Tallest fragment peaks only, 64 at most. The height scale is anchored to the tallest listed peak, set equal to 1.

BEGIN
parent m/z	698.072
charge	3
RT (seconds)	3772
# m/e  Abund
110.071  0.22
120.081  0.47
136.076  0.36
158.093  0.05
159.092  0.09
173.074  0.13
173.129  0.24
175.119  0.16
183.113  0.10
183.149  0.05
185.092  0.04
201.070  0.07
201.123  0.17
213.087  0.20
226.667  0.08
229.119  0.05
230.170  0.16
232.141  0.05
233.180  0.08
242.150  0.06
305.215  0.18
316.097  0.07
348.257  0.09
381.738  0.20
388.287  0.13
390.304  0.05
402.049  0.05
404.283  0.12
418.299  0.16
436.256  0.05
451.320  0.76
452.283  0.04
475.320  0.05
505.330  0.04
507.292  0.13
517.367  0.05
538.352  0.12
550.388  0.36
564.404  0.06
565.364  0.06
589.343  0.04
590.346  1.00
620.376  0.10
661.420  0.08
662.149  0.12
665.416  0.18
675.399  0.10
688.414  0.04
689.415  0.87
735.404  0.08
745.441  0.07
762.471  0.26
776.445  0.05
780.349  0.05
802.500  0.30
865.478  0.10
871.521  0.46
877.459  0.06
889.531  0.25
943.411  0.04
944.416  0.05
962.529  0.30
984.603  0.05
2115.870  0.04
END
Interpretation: (+304.21)-LGDVISIQPCPDVK(+304.21) [99%]
Modified residues: a TMTpro tag on the N-terminus and a TMTpro tag on K14 | Formula: C81[13C]14H160N18[15N]4O27S | Share of listed intensity explained: 66% | Bonds covered: 12 of 13 | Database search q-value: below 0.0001 | Source protein: Transitional endoplasmic reticulum ATPase (VCP, P55072) | Protein's organism: Homo sapiens | Neutral mass: 2091.194 Da | Order not fixed by the main ion series: I7-Q8
Peak annotations: 173.074 -> internal PC-CO | 173.129 -> internal IS-CO | 183.113 -> internal IS-H2O | 185.092 -> internal PD-CO | 201.070 -> internal PC | 201.123 -> internal IS | 213.087 -> internal PD | 242.150 -> internal IQ | 305.215 -> tag ion | 316.097 -> internal CPD | 381.738 -> y4²⁺ | 390.304 -> a1 | 418.299 -> b1 | 451.320 -> y1 | 475.320 -> b2 | 550.388 -> y2 | 590.346 -> b3 | 661.420 -> a4 | 665.416 -> y3 | 689.415 -> b4 | 745.441 -> y4-NH3 | 762.471 -> y4 | 802.500 -> b5 | 865.478 -> y5 | 871.521 -> b6-H2O | 889.531 -> b6 | 962.529 -> y6 | 984.603 -> b7-H2O

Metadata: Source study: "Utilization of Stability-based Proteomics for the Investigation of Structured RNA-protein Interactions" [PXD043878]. Derived from Homo sapiens. Recorded for this sample: strain: LNCaP; material: nuclear lysate. Cleaved with trypsin. Spectra were recorded on Orbitrap Exploris 480 using HCD fragmentation.